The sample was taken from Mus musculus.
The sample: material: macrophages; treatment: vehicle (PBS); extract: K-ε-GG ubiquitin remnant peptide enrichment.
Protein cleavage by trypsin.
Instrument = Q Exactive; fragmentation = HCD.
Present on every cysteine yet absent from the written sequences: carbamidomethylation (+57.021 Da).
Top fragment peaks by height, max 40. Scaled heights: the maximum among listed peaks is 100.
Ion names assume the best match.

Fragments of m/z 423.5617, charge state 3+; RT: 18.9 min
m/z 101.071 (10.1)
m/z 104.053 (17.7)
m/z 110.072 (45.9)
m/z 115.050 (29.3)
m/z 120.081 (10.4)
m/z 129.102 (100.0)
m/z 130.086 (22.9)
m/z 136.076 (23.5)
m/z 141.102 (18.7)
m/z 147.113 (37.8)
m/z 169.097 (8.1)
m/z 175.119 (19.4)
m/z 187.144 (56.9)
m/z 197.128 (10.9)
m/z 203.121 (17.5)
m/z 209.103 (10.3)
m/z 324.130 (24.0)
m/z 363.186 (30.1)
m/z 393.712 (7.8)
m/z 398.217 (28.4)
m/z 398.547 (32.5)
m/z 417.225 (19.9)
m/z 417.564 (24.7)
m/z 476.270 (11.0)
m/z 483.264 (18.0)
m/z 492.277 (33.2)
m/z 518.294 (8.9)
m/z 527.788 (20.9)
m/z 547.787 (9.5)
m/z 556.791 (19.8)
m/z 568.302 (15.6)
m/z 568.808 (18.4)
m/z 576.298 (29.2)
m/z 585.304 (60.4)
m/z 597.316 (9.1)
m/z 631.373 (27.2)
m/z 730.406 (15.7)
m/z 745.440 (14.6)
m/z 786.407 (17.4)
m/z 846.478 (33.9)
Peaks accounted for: y1 = 175.119, y5 = 745.440, y6 = 846.478, y7^2 = 492.277, y8^2 = 527.788, y9^2 = 585.304, b9^2 = 547.787, y7-H2O^2 = 483.264, y9-H2O^2 = 576.298, p-H2O^3 = 417.564, internal DAH = 324.130, imm(Q) = 101.071, imm(H) = 110.072
Top hit: VDAHTSK[GG]QLR
Match confidence: 0.99
Modified residues: a diglycine remnant of ubiquitin on K7; Chemical formula: C52H89N19O18; Monoisotopic mass: 1267.6633 Da; Bonds covered: 6 of 9; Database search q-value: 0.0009; Taxon: Mus musculus; Observed mass: 1267.663 Da; Order not fixed by the main ion series: S6-L9